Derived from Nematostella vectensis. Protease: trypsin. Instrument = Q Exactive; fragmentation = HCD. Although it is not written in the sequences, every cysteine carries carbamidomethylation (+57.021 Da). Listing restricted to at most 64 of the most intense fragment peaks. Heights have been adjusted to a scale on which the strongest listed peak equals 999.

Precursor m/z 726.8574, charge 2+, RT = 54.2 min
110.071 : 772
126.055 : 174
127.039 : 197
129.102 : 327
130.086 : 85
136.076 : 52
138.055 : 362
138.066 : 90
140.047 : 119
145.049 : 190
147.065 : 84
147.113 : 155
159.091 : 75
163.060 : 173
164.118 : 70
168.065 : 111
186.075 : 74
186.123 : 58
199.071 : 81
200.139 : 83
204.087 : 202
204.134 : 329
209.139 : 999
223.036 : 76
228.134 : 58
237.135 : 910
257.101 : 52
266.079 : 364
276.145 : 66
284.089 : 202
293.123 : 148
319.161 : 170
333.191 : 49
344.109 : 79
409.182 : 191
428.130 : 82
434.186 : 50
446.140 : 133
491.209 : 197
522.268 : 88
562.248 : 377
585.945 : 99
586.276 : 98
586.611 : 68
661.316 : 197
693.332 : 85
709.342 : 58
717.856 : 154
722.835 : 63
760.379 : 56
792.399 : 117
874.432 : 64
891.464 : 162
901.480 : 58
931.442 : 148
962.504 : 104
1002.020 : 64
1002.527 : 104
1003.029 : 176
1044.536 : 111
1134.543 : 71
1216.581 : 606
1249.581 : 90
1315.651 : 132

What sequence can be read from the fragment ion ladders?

Charge 2+ and m/z 726.8574 put the neutral mass of the precursor at 1451.700 Da.

y ions, from the C-terminus, starting at water plus a proton (19.018):
y1 147.113: +128.095 = K
y2 204.134: +57.021 = G
y3 319.161: +115.027 = D
y4 434.186: +115.025 = D
y5 491.209: +57.023 = G
y6 562.248: +71.039 = A
y7 661.316: +99.068 = V
y8 760.379: +99.063 = V
y9 874.432: +114.053 = N
y10 931.442: +57.010 = G
y11 1044.536: +113.094 = L/I
y13 1216.581: +172.045 = possibly D + G
y14 1315.651: +99.070 = V
Last y -> MH+ (whole peptide): 137.06 = H

b fragments, read from the N-terminus, starting with one proton (1.007):
b2 237.135: +236.128 = possibly H + V
b4 409.182: +172.047 = possibly D + G
b5 522.268: +113.086 = L/I
b7 693.332: +171.064 = possibly G + N
b8 792.399: +99.067 = V
b9 891.464: +99.065 = V
b10 962.504: +71.040 = A
b12 1134.543: +172.039 = possibly D + G
b13 1249.581: +115.038 = D
Difference between MH+ less water and the last b ion: 185.12 = possibly G + K

Result: HV<172.047>LGNVVAGDDGK, incomplete where a mass is shown. Any L could be I.

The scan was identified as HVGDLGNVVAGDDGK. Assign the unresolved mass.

172.047 Da is GD, whose residues add up to 172.048.
Calculated mass 1451.700 Da; observed 1451.700 Da.

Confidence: firm, 99%
What each peak is: imm(H) (110.071), y1-H2O (129.102), y1-NH3 (130.086), y1 (147.113), y2-H2O (186.123), y2 (204.134), a2 (209.139), int VAG (228.134), b2 (237.135), b3-H2O (276.145), y3 (319.161), b4 (409.182), y4 (434.186), y5 (491.209), b5 (522.268), y6 (562.248), y7 (661.316), b7 (693.332), precursor-H2O++ (717.856), y8 (760.379), b8 (792.399), y9 (874.432), b9 (891.464), y10 (931.442), b10 (962.504), y11 (1044.536), b12 (1134.543), y13 (1216.581), b13 (1249.581), y14 (1315.651)